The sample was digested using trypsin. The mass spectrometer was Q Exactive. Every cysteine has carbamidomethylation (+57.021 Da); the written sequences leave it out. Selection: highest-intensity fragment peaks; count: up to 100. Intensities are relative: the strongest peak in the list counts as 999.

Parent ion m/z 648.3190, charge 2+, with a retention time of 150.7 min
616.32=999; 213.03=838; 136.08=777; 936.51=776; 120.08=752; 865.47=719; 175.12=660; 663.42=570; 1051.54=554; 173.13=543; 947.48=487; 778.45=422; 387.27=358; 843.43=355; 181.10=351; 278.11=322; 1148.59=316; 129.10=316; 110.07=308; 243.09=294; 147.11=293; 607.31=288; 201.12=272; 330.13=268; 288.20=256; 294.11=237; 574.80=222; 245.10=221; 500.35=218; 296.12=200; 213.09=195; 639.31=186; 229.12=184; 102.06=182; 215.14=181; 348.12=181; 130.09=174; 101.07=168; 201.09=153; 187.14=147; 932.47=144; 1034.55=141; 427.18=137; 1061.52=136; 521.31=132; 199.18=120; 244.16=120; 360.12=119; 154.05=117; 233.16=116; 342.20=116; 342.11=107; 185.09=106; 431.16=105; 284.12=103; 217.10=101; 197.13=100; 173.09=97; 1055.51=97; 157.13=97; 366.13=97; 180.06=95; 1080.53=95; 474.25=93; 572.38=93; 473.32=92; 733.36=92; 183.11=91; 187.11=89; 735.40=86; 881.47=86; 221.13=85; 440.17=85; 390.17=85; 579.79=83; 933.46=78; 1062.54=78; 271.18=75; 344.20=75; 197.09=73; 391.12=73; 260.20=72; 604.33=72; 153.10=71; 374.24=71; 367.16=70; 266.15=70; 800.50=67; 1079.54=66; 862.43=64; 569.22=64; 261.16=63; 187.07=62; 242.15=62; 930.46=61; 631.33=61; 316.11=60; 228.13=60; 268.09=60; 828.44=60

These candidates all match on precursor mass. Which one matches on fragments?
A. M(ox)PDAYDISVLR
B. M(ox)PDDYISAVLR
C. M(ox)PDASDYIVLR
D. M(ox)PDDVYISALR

The answer is C. Series b and y, matched ions: 11 for A, 9 for B, 14 for C and 8 for D.

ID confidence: confident, 99%
Peak assignments:
- p-CH4SO++, 616.32
- Y immonium, 136.08
- y8, 936.51
- y7, 865.47
- y1, 175.12
- y5, 663.42
- y9, 1051.54
- y6, 778.45
- y3, 387.27
- b2-CH4SO, 181.10
- y10, 1148.59
- y2, 288.20
- y10++, 574.80
- b2, 245.10
- y4, 500.35
- b3-CH4SO, 296.12
- p-H2O++, 639.31
- internal SDY-H2O, 348.12
- b3, 360.12
- b3-H2O, 342.11
- b4, 431.16
- internal PDA, 284.12
- a2, 217.10
- internal SDY, 366.13
- y2-NH3, 271.18
- b4-CH4SO, 367.16
- b6-CH4SO, 569.22
Probably co-isolated: ISM(ox)PDVDFNLK (2+), giving y1 147.11, b2 201.12, y2 260.20, y3 374.24, y4 521.31, y6 735.40, y8 947.48